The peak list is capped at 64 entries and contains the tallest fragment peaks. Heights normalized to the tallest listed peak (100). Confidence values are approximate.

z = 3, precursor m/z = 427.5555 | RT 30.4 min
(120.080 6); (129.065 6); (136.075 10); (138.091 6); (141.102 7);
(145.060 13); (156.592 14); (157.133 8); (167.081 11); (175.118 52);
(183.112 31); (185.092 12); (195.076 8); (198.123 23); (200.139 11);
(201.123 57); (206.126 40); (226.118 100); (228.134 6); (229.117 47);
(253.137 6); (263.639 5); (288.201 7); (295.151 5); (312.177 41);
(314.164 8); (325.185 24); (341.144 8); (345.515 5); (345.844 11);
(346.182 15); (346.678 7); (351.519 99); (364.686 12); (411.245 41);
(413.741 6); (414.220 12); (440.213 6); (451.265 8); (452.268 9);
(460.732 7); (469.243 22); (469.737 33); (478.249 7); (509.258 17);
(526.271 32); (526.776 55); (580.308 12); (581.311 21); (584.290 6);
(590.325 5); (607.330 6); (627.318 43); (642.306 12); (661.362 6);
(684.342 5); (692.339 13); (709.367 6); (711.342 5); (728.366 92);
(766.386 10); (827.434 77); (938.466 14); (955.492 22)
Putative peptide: IDPQVTTDVHR
Estimated confidence: very high
Competing matches: none
PTMs: none | Formula: C54H89N17O19 | Calculated mass: 1279.6521 Da | Mass error: -5.8 ppm | Cleavages seen: 10 of 10 | Order not fixed by the main ion series: none
Labelled peaks:
| m/z | ion |
|---|---|
| 156.592 | y2++ |
| 175.118 | y1 |
| 198.123 | int(PQ-CO) |
| 200.139 | int(QV-CO) |
| 201.123 | a2 |
| 206.126 | y3++ |
| 226.118 | int(PQ) |
| 228.134 | int(QV) |
| 229.117 | b2 |
| 263.639 | y4++ |
| 295.151 | y2-NH3 |
| 312.177 | y2 |
| 314.164 | y5++ |
| 325.185 | int(PQV) |
| 341.144 | int(DPQ) |
| 351.519 | y9+++ |
| 364.686 | y6++ |
| 411.245 | y3 |
| 414.220 | y7++ |
| 440.213 | int(DPQV) |
| 469.243 | y8-H2O++ |
| 469.737 | y8-NH3++ |
| 478.249 | y8++ |
| 526.271 | y4 |
| 526.776 | y9++ |
| 584.290 | y10++ |
| 627.318 | y5 |
| 642.306 | int(PQVTTD) |
| 711.342 | y6-NH3 |
| 728.366 | y6 |
| 827.434 | y7 |
| 938.466 | y8-NH3 |
| 955.492 | y8 |

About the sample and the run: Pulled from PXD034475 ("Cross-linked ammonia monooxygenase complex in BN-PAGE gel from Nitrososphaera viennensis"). Derived from Nitrososphaera viennensis EN76. Experimental condition: strain: EN76; material: membrane protein complex (ammonia monooxygenase band); treatment: DSSO cross-linking; medium: freshwater medium with ammonium chloride and pyruvate, continuous culture; extract: DDM membrane extract, BN-PAGE band 7. The protease here was trypsin. Instrument: Q Exactive HF, HCD.